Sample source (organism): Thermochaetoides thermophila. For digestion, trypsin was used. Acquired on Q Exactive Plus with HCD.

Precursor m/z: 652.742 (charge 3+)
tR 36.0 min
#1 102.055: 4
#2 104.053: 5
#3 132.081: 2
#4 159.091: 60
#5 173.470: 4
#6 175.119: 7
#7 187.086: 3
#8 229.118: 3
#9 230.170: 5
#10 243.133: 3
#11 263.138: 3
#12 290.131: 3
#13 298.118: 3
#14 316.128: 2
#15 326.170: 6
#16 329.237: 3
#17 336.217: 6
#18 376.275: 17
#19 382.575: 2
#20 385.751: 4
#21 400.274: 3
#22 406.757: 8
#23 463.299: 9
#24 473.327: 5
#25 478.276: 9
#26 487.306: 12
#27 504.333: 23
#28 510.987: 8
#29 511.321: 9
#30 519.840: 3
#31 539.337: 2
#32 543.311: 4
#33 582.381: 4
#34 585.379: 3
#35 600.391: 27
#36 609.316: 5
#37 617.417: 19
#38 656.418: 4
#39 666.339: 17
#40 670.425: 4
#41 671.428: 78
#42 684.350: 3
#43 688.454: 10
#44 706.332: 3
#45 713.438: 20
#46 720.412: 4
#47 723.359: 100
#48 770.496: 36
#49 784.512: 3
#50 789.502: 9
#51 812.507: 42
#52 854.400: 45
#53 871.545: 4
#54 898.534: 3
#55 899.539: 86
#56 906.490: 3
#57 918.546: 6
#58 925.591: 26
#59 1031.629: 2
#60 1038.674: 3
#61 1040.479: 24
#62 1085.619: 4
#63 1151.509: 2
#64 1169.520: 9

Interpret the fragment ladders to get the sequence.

Given a precursor m/z of 652.742 and a charge of 3+, the neutral mass equals 1955.204 Da.

With water plus a proton (19.018) as the starting point, the y ladder from the C-terminus reads:
y1 376.275: +357.257 = K(+229.16)
y2 504.333: +128.058 = Q
y3 617.417: +113.084 = L/I
y4 688.454: +71.037 = A
y5 789.502: +101.048 = T
y6 918.546: +129.044 = E
y7 1031.629: +113.083 = L/I
Final y -> MH+: 924.58 = a stretch of undetermined residues

We read the b series from the N-terminus, starting from a proton (1.007):
b(n) 585.379: +584.372 = a stretch of undetermined residues
b(n) 656.418: +71.039 = A
b(n) 713.438: +57.020 = G
b(n) 812.507: +99.069 = V
b(n) 925.591: +113.084 = L/I
b(n) 1038.674: +113.083 = L/I

What the steps support is {584.372}AGVLLETALQK(+229.16); they leave the rest open. Leu and Ile weigh the same, so both are written L.

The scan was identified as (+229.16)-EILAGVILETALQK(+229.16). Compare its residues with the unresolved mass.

584.372: (+229.16)-EIL, 584.374 by calculation
Total: 1955.207 Da calculated, 1955.204 Da from the precursor.

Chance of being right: 99%
Labelled peaks:
* 102.055 = imm E
* 230.170 = cleaved tag
* 336.217 = y4-NH3++
* 376.275 = y1+
* 487.306 = y2-NH3+
* 504.333 = y2+
* 585.379 = b3+
* 600.391 = y3-NH3+
* 617.417 = y3+
* 656.418 = b4+
* 671.428 = y4-NH3+
* 688.454 = y4+
* 713.438 = b5+
* 784.512 = a6+
* 789.502 = y5+
* 812.507 = b6+
* 918.546 = y6+
* 925.591 = b7+
* 1031.629 = y7+
* 1038.674 = b8+